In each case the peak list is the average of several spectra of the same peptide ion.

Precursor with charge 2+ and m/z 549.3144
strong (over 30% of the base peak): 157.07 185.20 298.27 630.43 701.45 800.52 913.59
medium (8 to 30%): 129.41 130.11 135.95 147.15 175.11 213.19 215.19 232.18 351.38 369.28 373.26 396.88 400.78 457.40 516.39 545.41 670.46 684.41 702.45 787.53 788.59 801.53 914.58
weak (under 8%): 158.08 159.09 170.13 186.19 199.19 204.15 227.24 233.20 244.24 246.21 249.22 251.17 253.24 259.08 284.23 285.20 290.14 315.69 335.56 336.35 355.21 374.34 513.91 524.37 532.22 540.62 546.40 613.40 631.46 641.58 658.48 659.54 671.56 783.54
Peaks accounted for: y(1) +R at 175.11, y(2) +G at 232.18, y(3) +H at 369.28, y(4) +F at 516.39, y(5) +N at 630.43, y(5)++ at 315.69, y(6) +A at 701.45, y(7) +V at 800.52, y(7)++ at 400.78, y(8) +L at 913.59, y(8)++ at 457.40, y(9)++ +L at 513.91, b(2) +AL at 185.20, b(3) +L at 298.27, y(2)-NH3 at 215.19, y(5)-NH3 at 613.40, y(6)-NH3 at 684.41, y(7)-NH3 at 783.54, a(2) or y(1)-H2O at 157.07, y(5) iso1 at 631.46, y(6) iso1 at 702.45, y(7) iso1 at 801.53, y(8) iso1 at 914.58
Top hit: ALLVANFHGR
Estimated confidence: 99%
Close rivals: n/a
PTMs: none | Monoisotopic mass: 1096.6142 Da | Bonds covered: 9 of 9

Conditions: Taxonomy: Zea mays. For these spectra the fragmentation method was HCD. Fragment m/z values are accurate only to about 0.5.